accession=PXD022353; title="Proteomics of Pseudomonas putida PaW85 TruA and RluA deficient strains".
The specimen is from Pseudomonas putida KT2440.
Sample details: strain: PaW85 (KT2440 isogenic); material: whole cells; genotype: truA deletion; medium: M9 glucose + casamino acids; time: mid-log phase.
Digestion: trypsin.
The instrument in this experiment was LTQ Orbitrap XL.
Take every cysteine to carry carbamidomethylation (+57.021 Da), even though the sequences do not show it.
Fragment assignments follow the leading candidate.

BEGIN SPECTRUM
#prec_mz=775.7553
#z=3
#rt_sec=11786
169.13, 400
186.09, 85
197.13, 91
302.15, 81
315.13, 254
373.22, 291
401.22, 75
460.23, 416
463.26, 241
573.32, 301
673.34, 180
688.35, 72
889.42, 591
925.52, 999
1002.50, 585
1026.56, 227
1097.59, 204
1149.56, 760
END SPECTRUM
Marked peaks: 925.52 y9 | 463.26 y9 2+ | 1026.56 y10 | 1097.59 y11 | 186.09 b2 | 315.13 b3
Candidates:
- ANELYVSPGLALATPALQQAAAR, 0.60
Precursor neutral mass: 2324.244 Da
Further peaks fit a co-eluting peptide: FGPVFLNSDLPMGR, charge 2, m/z 775.39; its peaks: 302.15 b3 | 401.22 b4 | 460.23 y4 | 573.32 y5 | 889.42 y8 | 1002.50 y9 | 1149.56 y10